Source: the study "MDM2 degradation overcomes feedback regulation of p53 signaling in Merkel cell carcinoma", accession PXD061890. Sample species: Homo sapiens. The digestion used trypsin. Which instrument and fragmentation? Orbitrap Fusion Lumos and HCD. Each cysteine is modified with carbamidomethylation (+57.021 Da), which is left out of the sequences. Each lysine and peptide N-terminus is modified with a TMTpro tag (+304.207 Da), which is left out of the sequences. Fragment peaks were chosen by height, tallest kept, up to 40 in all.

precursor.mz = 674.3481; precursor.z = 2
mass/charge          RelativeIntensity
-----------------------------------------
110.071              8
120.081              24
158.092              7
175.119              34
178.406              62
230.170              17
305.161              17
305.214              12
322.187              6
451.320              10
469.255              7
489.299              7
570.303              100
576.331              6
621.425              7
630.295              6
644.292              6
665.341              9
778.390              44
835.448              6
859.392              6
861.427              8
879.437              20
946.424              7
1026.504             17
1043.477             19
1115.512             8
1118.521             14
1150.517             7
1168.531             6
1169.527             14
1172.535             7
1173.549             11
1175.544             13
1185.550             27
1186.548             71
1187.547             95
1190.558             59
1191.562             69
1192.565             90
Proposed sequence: PSSSDTFFR
P(correct): 99%
Elemental formula: C54[13C]7H91N13[15N]2O19; Share of listed intensity explained: 34%; Backbone bonds with an ion: 7 of 8; Taxon: Homo sapiens; Neutral mass: 1346.682 Da
Fragment ions: 175.12 is y1 +R; 322.19 is y2 +F; 469.26 is y3 +F; 570.30 is y4 +T; 859.39 is y7 +SSD; 946.42 is y8 +S; 489.30 is b2 +PS; 576.33 is b3 +S; 778.39 is b5 +SD; 879.44 is b6 +T; 1026.50 is b7 +F; 158.09 is y1-NH3; 305.16 is y2-NH3; 861.43 is b6-H2O; 665.34 is parent-H2O^2; 120.08 is immonium F; 305.21 is cleaved tag